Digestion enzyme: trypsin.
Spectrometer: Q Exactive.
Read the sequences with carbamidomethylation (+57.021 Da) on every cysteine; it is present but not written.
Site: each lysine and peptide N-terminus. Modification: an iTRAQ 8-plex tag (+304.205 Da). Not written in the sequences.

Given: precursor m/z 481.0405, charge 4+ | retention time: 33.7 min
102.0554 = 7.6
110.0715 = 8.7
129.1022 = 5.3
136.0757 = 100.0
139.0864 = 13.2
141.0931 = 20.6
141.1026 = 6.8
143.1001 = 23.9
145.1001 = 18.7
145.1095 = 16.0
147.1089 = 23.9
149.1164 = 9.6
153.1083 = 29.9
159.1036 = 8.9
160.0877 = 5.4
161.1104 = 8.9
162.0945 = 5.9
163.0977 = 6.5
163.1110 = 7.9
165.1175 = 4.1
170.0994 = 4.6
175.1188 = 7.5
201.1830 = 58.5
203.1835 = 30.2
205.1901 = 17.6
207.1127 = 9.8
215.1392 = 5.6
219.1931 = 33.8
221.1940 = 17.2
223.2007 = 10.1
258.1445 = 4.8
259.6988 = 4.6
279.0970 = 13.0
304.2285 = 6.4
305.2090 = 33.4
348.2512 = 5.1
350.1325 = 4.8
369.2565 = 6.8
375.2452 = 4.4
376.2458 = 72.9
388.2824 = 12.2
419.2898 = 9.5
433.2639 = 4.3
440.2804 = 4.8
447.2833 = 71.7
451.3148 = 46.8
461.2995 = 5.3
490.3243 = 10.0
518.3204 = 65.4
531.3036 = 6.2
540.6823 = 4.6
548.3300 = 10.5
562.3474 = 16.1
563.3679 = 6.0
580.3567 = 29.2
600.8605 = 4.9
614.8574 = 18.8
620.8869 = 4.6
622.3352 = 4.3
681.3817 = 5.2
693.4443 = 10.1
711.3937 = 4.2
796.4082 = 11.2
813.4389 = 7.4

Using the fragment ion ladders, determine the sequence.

In neutral form, the 4+ precursor at m/z 481.0405 has a mass of 1920.133 Da.

y series, C-terminal end first, starting from the mass of water plus a proton (19.018):
y1 451.3148: +432.2970 = K(+304.21)
y2 580.3567: +129.0419 = E
y3 693.4443: +113.0876 = L/I
Delta mass, final y ion to intact peptide (MH+): 1227.70 = an open gap

The b series goes from the N-terminus, and its starting value is a proton (1.007):
b1 376.2458: +375.2385 = A with the terminal +304.21
b2 447.2833: +71.0375 = A
b3 518.3204: +71.0371 = A
b4 681.3817: +163.0613 = Y
b5 796.4082: +115.0265 = D

Joining the ladders at b 796.4082 and y 693.4443: 432.29 = K(+304.21)

Peptide: AAAYDKLEK | calculated mass: 1920.145 Da. These steps cannot tell L from I.

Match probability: 0.99
Labelled peaks:
m/z 102.0554: immonium E
m/z 136.0757: immonium Y
m/z 279.0970: YD internal
m/z 305.2090: cleaved tag
m/z 348.2512: a1
m/z 350.1325: AYD internal
m/z 376.2458: b1
m/z 419.2898: a2
m/z 447.2833: b2
m/z 451.3148: y1
m/z 490.3243: a3
m/z 518.3204: b3
m/z 548.3300: DK internal
m/z 562.3474: y2-H2O
m/z 563.3679: y4 2+
m/z 580.3567: y2
m/z 614.8574: b6 2+
m/z 620.8869: y5 2+
m/z 681.3817: b4
m/z 693.4443: y3
m/z 711.3937: YDK internal
m/z 796.4082: b5